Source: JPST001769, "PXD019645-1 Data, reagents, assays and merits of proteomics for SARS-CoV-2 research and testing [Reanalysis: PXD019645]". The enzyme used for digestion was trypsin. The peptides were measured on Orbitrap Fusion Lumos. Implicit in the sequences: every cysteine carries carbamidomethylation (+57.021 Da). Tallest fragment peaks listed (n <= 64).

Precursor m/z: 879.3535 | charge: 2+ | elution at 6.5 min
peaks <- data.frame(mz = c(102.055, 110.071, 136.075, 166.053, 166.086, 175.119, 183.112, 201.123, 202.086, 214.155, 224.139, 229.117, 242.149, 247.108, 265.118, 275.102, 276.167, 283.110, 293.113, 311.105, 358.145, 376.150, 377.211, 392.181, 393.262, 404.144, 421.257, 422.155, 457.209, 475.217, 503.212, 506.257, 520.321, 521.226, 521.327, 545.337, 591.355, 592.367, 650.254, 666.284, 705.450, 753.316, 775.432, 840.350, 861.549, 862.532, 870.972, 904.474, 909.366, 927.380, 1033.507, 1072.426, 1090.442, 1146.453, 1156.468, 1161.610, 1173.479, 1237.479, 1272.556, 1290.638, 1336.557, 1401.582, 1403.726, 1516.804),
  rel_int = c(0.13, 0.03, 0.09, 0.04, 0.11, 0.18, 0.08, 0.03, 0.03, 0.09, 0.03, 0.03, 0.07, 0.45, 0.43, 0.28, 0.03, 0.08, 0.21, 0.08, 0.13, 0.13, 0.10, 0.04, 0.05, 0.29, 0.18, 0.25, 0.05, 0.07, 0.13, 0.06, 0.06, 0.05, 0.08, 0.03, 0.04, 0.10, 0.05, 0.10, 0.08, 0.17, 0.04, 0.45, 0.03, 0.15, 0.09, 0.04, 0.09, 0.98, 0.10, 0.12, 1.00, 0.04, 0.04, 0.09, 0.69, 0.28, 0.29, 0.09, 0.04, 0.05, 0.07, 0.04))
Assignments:
- 1090.442: y(9)
- 927.380: y(8)
- 1173.479: y(10)-CH4SO
- 840.350: y(7)
- 265.118: a(2)
- 404.144: b(3)-H2O
- 1272.556: y(11)-CH4SO
- 275.102: b(2)-H2O
- 1237.479: y(10)
- 422.155: b(3)
- 293.113: b(2)
- 175.119: y(1)
- 753.316: y(6)
- 358.145: internal EVM(ox)-H2O
- 376.150: internal EVM(ox)
- 503.212: b(4)-H2O
- 102.055: a(1)
- 1072.426: y(9)-H2O
- 666.284: y(5)
- 377.211: y(3)
- 136.075: imm. Y
- 909.366: y(8)-H2O
- 311.105: internal M(ox)Y
- 283.110: internal M(ox)Y-CO
- 506.257: y(4)
- 650.254: b(5)-H2O
- 521.226: b(4)
- 1336.557: y(11)
- 392.181: internal YEV
- 276.167: y(2)
- 229.117: internal EV
- 201.123: internal EV-CO
Candidates: {"EYEVM(ox)YSSSCETTR": "high, 99%"}
Elemental formula: C71H108N18O30S2
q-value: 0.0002
Precursor neutral mass: 1756.692 Da
Order taken from the database: E1-Y2
Probable co-eluting peptide: QIILEKEETEELKR [z=2] - b(2) 242.149, y(4) 545.337, y(6) 775.432, y(7) 904.474, y(9) 1161.610, y(11) 1403.726